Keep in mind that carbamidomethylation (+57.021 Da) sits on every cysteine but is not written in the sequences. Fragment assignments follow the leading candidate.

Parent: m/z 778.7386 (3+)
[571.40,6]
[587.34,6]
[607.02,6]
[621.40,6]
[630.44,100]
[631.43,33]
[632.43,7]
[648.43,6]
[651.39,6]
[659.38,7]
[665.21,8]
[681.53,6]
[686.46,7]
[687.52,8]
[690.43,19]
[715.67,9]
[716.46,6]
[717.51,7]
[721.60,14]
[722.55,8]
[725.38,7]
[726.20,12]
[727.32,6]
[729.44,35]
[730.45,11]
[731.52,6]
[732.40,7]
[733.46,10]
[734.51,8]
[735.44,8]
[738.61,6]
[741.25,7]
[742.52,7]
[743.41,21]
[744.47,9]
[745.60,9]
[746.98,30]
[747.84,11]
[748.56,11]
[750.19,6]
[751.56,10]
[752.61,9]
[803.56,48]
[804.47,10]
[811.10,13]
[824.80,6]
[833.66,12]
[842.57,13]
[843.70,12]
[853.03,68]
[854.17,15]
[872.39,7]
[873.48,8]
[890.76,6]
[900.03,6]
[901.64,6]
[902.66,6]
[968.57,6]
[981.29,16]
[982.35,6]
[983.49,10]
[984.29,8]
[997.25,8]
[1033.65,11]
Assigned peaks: 630.44 y6, 729.44 y7 +V, 842.57 y8 +L, 607.02 y11²⁺ +QEL, 571.40 b6, 686.46 b7 +D, 872.39 b9 +SV, 690.43 b13²⁺, 746.98 b14²⁺ +L, 803.56 b15²⁺ +L, 853.03 b16²⁺ +V, 631.43 y6 13C, 730.45 y7 13C
Candidate peptides:
* MSAPLADSVSYQELLVPGSLTR - 90%
Modifications: none
Matched intensity: 47%
Protein: Uncharacterized protein (TCDM_06198, V5DD63)
Species: Trypanosoma cruzi
Residues the ladder does not order: M1-A6, S8-V9, S10-Y11, Q12-E13, P17-R22

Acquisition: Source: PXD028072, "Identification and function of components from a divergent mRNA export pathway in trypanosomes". Species sampled: Trypanosoma cruzi Dm28c. Sample details: strain: Dm28c; treatment: pull-down bait TcSub2. The digestion used trypsin. The instrument was LTQ Orbitrap XL ETD. Fragments were measured at unit resolution, so match them within 0.5 m/z.